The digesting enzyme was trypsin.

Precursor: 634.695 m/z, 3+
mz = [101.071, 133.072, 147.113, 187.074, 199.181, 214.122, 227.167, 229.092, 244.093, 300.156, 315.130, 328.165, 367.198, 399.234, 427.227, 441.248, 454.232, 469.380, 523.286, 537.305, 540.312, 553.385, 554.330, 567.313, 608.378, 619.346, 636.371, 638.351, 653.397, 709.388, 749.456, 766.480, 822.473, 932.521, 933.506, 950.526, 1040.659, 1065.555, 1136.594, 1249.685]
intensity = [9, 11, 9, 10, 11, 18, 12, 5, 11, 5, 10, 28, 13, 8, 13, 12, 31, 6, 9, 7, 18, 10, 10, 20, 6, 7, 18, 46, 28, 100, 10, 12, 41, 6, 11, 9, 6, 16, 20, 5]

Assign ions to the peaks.
147.113 = y1 +K; 367.198 = y3 +GY; 454.232 = y4 +S; 567.313 = y5 +I; 638.351 = y6 +A; 709.388 = y7 +A; 822.473 = y8 +L; 950.526 = y9 +Q; 1065.555 = y10 +D; 1136.594 = y11 +A; 1249.685 = y12 +I; 328.165 = b3 +VNN; 427.227 = b4 +V; 540.312 = b5 +L; 653.397 = b6 +L; 766.480 = b7 +I; 932.521 = y9-18; 933.506 = y9-17; 523.286 = b5-17; 636.371 = b6-17; 749.456 = b7-17; 399.234 = a4; 229.092 = internal NN; 244.093 = internal DQ; 300.156 = internal IAD; 315.130 = internal ADQ; 441.248 = internal NNVL; 101.071 = immonium Q

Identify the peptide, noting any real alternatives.
VNNVLLIADQLAAISGYK (0.99)